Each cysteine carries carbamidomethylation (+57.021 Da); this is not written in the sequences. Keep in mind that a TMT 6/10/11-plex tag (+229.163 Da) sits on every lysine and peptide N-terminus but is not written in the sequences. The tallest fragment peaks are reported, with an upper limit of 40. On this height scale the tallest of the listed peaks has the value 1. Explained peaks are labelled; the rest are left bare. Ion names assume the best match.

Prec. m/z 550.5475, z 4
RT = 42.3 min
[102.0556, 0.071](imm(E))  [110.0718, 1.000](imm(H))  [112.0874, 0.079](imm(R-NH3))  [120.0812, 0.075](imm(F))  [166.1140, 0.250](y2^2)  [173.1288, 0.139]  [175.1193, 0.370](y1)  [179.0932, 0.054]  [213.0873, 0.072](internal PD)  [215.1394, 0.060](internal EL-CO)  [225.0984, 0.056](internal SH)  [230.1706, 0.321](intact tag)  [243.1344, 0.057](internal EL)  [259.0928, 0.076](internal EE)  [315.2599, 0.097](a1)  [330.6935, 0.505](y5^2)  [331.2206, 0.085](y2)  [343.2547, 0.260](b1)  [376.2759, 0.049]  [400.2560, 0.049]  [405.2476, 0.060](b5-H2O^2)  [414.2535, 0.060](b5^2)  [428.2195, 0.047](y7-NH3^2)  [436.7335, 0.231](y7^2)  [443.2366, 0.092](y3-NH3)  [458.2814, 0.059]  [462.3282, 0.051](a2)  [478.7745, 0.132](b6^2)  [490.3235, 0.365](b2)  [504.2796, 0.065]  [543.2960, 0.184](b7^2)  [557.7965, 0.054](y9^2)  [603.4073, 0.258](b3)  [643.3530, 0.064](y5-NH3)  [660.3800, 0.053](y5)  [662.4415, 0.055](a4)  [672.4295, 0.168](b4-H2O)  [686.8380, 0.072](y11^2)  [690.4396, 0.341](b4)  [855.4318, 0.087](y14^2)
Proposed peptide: IFLSHEELEPDSIERR
Certainty: 0.99
Mods: only the fixed ones
Elemental formula: C94[13C]4H156N25[15N]O31
Theoretical neutral mass: 2198.1534 Da
Explained intensity: 93%
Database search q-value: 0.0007
Protein match: Multidrug resistance-associated protein 1 (Abcc1, O35379)
Location: 619-634

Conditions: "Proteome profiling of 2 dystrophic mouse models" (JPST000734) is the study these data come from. This one is from Mus musculus. The sample: strain: C57BL/6 background; material: tibialis anterior muscle; health: mixed: healthy and Duchenne muscular dystrophy models; time: 16 weeks of age; multiplexed genotypes: wild type, mdx, mdx52 (3 mice each); fraction: IEF fraction 55. Proteins were proteolysed with trypsin. The spectra come from Q Exactive, and fragmentation was by HCD.